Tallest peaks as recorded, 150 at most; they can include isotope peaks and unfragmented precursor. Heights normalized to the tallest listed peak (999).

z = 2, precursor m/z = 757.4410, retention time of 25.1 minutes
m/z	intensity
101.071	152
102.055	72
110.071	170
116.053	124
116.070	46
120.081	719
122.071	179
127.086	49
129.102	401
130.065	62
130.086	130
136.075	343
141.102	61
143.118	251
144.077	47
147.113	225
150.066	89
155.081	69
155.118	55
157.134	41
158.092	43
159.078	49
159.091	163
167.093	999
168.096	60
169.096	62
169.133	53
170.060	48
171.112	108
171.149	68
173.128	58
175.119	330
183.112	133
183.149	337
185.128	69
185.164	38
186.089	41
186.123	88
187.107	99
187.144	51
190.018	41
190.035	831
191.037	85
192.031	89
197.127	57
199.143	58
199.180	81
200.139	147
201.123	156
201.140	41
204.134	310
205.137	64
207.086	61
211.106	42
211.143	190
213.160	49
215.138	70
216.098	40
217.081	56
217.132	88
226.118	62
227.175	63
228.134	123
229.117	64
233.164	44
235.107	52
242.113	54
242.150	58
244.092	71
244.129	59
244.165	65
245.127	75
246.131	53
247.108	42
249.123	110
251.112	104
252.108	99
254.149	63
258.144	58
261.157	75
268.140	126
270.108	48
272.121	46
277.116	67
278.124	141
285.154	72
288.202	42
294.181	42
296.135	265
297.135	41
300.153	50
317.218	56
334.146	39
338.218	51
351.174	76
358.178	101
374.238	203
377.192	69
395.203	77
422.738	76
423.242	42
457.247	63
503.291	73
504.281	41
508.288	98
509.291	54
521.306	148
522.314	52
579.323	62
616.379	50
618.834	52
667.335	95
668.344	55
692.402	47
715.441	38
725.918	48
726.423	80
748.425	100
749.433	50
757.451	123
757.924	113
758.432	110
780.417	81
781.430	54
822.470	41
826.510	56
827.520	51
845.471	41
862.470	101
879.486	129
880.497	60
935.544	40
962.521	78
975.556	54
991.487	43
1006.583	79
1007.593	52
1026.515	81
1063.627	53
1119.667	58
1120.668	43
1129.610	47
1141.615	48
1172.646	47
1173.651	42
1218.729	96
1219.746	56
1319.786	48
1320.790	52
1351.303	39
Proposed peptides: {"H(cam)TVIALTSIFGIGK": "45%", "(cam)-HTVIALTSIFGIGK": "30%"}
Localization is not certain.
Precursor neutral mass: 1512.867 Da
Labelled peaks for the first candidate:
imm(H): 110.071
imm(F): 120.081
y1-H2O: 129.102
y1-NH3: 130.086
y1: 147.113
a1: 167.093
a1 isotope: 168.096
y2-H2O: 186.123
y2-NH3: 187.107
y2: 204.134
y2 isotope: 205.137
internal-GIG: 228.134
a2: 268.140
b2-H2O: 278.124
b2: 296.135
y3: 317.218
y4: 374.238
b3-H2O: 377.192
b3: 395.203
y5-NH3: 504.281
b4: 508.288
b4 isotope: 509.291
y5: 521.306
y5 isotope: 522.314
b5: 579.323
b6: 692.402
precursor-H2O^2: 748.425
y8: 822.470
b8-H2O: 862.470
y9: 935.544
b9-H2O: 975.556
y10: 1006.583
y10 isotope: 1007.593
y11: 1119.667
y11 isotope: 1120.668
y13: 1319.786
y13 isotope: 1320.790

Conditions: Peptides were generated by digestion with trypsin. MS2 spectra: HCD, acquired on Q Exactive HF.